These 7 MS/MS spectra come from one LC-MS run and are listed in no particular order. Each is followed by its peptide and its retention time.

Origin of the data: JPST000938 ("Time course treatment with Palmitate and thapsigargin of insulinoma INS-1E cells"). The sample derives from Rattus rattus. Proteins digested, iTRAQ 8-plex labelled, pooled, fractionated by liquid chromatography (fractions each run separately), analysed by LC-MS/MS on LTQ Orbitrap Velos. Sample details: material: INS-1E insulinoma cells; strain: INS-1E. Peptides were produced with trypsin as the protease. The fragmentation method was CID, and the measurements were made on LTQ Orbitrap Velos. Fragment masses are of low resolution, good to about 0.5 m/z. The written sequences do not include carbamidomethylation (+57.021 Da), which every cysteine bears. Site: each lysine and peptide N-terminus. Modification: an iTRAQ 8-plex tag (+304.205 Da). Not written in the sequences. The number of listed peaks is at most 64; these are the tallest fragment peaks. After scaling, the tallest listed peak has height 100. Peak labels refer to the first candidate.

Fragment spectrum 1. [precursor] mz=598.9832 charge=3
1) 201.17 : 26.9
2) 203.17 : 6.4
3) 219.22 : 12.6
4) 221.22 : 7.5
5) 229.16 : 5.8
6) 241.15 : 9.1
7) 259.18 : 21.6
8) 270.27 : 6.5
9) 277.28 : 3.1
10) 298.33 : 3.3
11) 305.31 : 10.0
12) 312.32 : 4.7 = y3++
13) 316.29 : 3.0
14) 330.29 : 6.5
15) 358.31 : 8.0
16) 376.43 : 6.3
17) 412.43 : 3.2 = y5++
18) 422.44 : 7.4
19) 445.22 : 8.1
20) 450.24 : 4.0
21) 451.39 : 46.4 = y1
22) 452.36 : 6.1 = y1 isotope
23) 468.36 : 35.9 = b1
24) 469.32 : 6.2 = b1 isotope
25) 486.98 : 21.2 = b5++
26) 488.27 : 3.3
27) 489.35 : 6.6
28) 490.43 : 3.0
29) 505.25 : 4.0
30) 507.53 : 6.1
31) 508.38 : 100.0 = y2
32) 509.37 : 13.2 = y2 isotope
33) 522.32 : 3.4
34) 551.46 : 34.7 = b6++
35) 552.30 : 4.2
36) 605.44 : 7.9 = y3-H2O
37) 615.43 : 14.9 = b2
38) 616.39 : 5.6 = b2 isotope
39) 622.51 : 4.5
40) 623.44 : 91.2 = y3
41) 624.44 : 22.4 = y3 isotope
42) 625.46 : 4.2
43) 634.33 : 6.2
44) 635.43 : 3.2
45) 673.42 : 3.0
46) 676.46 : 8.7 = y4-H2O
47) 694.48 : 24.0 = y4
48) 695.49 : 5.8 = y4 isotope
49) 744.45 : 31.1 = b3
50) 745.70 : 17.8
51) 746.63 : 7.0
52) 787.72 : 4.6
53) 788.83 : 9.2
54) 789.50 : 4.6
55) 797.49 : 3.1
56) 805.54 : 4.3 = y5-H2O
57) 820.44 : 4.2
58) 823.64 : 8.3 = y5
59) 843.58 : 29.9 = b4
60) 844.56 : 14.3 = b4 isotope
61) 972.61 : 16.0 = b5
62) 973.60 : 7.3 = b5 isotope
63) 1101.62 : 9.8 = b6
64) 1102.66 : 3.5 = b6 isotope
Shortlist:
1. YFEVEEADGK, probability 99%
RT (min): 44.0

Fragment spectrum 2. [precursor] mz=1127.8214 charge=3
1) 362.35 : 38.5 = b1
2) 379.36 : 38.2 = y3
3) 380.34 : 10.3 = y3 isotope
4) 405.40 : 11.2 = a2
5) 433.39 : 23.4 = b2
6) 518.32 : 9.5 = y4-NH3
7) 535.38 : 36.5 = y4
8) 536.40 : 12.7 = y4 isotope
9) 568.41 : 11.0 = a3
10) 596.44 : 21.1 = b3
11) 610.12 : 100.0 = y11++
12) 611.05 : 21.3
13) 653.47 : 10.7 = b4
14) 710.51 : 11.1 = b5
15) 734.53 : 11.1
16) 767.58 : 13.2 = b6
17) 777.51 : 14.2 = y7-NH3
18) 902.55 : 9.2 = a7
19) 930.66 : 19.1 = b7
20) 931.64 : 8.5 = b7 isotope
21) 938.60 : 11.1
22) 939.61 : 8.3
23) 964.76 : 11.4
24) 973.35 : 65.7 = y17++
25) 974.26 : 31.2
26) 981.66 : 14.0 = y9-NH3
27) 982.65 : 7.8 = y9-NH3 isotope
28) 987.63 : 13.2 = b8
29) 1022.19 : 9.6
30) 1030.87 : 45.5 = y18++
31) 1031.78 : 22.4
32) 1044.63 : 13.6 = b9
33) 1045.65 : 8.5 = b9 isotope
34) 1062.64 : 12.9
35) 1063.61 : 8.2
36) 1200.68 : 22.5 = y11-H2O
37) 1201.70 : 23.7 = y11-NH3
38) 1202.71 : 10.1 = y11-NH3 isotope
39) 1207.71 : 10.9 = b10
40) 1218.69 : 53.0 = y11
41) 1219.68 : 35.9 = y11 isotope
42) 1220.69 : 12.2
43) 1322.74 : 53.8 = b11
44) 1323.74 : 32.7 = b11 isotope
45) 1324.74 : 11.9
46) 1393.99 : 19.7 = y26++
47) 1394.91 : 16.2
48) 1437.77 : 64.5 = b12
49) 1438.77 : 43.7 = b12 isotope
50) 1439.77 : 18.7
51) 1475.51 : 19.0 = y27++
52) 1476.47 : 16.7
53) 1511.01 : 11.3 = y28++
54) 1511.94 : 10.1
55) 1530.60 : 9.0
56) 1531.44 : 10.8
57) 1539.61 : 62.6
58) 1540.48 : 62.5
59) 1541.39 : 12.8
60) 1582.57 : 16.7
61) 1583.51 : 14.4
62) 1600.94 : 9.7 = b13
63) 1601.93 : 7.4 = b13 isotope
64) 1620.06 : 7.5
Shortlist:
1. GAYGGGYGGYDDYNGYNDGYGFGSDRFGR, probability 99%
RT (min): 47.9

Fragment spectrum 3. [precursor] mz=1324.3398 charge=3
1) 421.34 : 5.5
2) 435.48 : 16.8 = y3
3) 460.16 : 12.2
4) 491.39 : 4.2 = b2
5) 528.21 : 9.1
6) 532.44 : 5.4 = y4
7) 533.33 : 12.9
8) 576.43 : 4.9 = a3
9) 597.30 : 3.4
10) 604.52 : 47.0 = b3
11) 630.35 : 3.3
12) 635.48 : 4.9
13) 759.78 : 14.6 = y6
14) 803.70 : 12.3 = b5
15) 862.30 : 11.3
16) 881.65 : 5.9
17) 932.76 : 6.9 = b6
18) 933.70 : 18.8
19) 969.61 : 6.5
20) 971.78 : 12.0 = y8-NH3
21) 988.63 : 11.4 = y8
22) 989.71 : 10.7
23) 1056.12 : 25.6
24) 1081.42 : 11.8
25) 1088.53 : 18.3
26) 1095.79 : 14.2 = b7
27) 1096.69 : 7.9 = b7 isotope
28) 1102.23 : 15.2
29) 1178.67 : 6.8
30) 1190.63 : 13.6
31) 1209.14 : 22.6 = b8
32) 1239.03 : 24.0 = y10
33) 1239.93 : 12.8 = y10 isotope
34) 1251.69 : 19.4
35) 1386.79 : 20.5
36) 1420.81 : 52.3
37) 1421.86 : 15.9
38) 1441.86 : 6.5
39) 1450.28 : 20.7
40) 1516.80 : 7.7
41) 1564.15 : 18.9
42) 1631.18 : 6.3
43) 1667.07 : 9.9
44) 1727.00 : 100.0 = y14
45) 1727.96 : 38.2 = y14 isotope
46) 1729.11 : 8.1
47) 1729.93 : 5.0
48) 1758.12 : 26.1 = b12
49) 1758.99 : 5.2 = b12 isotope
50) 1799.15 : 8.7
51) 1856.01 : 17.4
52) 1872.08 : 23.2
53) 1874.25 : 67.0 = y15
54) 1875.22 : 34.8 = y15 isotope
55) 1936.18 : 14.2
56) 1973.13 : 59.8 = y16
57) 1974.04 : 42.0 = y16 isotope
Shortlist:
1. DALAQEYLM(ox)ECIIQVFPDEFHLQTLNPFLR, probability 99%
RT (min): 73.1

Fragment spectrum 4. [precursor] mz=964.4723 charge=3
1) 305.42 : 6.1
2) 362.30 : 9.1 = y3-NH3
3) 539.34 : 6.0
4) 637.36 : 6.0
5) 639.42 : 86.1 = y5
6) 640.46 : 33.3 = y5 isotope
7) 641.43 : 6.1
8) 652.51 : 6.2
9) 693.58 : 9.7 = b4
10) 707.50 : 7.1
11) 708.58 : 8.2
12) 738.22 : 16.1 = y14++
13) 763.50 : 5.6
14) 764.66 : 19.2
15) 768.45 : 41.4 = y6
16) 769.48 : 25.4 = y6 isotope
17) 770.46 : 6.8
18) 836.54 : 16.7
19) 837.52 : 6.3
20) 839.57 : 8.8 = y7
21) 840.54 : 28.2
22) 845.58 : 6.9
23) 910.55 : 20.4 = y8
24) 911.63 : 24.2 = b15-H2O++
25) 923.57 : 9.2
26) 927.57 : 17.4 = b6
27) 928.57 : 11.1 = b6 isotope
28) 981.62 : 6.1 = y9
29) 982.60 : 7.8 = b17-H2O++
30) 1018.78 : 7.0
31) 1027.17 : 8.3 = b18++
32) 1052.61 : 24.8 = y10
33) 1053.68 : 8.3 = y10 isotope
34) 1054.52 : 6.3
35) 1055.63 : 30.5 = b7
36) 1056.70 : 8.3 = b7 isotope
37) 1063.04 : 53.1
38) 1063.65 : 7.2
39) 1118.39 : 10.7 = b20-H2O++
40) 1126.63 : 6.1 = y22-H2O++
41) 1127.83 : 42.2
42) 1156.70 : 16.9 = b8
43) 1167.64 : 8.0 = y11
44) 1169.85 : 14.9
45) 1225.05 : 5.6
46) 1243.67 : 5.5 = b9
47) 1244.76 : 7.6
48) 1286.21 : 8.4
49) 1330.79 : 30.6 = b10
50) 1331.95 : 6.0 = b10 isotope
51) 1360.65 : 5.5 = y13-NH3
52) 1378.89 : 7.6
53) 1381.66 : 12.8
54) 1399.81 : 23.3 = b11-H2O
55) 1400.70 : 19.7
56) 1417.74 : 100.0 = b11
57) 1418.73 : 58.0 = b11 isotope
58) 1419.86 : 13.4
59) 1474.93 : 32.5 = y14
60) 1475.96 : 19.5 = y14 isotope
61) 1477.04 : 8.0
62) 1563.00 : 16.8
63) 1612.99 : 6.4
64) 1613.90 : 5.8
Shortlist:
1. ESTAAYQTSSSPPIDAAAAEPYGFR, probability 99%
RT (min): 48.0

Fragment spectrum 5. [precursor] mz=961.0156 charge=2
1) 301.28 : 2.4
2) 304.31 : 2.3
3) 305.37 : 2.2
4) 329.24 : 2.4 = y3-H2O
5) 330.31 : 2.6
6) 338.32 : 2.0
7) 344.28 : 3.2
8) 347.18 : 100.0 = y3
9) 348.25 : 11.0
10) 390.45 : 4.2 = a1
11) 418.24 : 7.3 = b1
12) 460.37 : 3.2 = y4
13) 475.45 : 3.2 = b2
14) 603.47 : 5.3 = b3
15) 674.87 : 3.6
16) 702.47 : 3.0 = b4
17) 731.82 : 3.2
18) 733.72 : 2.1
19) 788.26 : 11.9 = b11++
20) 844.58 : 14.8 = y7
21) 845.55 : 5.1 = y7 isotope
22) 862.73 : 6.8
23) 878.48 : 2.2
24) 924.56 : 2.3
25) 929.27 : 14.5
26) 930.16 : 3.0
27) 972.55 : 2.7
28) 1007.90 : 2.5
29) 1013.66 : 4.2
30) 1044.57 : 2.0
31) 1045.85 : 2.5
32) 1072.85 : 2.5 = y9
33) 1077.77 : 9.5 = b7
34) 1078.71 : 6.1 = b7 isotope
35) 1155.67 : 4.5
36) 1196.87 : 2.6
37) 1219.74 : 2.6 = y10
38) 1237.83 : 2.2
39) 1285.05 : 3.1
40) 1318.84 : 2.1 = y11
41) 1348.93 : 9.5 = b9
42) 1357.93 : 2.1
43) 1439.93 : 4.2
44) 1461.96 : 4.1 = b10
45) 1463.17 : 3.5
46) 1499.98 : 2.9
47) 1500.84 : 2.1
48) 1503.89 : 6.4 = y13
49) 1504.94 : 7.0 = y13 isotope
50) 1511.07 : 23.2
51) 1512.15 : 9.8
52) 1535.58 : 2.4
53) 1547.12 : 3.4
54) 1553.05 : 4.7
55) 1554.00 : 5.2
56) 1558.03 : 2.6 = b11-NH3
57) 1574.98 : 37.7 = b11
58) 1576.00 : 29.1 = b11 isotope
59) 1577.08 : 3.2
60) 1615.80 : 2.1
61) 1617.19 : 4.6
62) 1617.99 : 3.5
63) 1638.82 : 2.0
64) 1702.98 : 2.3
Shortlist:
1. LGQVM(ox)LDRDIIPAC, probability 99%
RT (min): 52.5

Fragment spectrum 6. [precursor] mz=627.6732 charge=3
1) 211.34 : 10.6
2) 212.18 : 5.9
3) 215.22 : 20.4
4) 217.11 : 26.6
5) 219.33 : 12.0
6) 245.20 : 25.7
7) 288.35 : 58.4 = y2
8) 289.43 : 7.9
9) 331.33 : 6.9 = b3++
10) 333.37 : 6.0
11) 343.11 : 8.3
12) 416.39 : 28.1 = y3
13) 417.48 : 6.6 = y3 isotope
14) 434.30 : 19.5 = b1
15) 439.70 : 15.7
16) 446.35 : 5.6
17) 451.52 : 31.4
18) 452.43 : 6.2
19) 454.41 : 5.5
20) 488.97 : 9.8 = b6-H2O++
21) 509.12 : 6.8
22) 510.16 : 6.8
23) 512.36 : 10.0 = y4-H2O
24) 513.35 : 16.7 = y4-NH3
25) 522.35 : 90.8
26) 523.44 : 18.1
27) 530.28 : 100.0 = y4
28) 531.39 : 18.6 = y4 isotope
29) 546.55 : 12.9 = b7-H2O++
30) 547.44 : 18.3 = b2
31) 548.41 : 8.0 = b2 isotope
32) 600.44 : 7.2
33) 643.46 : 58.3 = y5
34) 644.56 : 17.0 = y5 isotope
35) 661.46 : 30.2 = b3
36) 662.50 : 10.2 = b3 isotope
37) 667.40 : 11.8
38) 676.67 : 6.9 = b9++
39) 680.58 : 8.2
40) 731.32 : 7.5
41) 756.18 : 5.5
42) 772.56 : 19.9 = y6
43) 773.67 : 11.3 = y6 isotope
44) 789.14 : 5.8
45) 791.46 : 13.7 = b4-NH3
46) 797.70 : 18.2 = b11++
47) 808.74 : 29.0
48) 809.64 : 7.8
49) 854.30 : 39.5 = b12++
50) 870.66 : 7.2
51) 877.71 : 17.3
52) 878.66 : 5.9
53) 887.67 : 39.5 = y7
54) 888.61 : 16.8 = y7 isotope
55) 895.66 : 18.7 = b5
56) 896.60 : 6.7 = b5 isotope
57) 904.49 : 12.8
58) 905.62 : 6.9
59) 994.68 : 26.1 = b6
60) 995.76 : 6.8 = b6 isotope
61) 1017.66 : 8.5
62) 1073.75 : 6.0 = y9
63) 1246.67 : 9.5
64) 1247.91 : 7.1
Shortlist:
1. ELNFSVDEINQIR, probability 99%
RT (min): 53.3

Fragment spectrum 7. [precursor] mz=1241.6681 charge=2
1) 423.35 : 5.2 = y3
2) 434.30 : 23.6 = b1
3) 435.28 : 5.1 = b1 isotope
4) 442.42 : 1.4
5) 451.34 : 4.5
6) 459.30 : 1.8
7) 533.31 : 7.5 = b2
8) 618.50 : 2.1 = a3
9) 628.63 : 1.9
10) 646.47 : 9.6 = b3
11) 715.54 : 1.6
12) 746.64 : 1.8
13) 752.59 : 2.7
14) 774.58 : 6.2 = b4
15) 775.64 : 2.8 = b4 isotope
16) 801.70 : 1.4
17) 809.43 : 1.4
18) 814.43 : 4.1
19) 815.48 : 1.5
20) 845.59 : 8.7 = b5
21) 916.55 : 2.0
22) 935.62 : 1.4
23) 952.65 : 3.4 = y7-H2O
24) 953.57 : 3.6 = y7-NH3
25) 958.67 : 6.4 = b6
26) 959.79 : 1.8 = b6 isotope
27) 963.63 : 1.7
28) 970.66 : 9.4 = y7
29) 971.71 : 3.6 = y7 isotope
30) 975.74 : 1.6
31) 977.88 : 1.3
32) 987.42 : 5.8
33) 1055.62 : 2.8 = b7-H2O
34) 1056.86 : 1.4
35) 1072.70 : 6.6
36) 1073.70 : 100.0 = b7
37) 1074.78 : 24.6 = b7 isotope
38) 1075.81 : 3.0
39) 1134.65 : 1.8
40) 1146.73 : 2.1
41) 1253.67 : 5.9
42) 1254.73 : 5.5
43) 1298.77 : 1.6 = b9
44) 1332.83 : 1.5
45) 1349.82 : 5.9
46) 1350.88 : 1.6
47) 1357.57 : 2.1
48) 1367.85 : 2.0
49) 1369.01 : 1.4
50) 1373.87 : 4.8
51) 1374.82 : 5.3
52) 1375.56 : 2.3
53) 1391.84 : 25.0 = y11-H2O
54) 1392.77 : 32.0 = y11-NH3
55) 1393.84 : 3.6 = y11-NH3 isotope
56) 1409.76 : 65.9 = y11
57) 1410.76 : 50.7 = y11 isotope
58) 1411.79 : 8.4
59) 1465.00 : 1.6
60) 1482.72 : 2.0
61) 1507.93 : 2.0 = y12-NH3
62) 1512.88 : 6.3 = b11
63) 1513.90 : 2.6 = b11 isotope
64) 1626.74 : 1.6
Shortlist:
1. EVLQALDPQVDYLRDFTR, probability 99%
RT (min): 59.1